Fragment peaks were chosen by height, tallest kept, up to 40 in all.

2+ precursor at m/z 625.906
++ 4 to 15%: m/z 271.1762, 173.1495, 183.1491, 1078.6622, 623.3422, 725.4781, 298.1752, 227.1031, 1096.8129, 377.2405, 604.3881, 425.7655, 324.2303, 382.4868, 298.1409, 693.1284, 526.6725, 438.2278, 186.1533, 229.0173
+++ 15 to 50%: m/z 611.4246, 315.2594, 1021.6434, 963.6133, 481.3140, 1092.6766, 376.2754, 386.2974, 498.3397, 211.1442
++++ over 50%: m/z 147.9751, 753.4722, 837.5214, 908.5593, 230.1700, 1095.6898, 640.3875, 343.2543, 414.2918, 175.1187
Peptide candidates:
1. [TMT6plex]-LAPELPIIR (99%)
Modifications: a TMT 6/10/11-plex tag on the N-terminus | Monoisotopic mass: 1249.7961 Da | Matched intensity: 69% | Cleavages seen: 6 of 8 | Protein match: Lipid droplet-associated hydrolase (LDAH, A0A8C0NKP9) | Organism: Canis lupus | Precursor neutral mass: 1249.797 Da | Order not shown by the fragments: P3-E4, P6-I7
Marked peaks: y1 (175.1187), internal-LP-28 (183.1491), internal-LP (211.1442), internal-PE (227.1031), intact tag (230.1700), y2-17 (271.1762), internal-APE (298.1409), a1 (315.2594), internal-LPI (324.2303), b1 (343.2543), a2 (386.2974), b2 (414.2918), y4-17 (481.3140), y4 (498.3397), y5 (611.4246), b4 (640.3875), a5 (725.4781), b5 (753.4722), y7 (837.5214), y8 (908.5593), b7 (963.6133)

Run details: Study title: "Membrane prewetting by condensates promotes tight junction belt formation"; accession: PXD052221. Organism(s): Canis lupus familiaris. Sample details: strain: MDCK-II. The digesting enzyme was trypsin. The mass spectrometer used for acquisition was Orbitrap Fusion Lumos.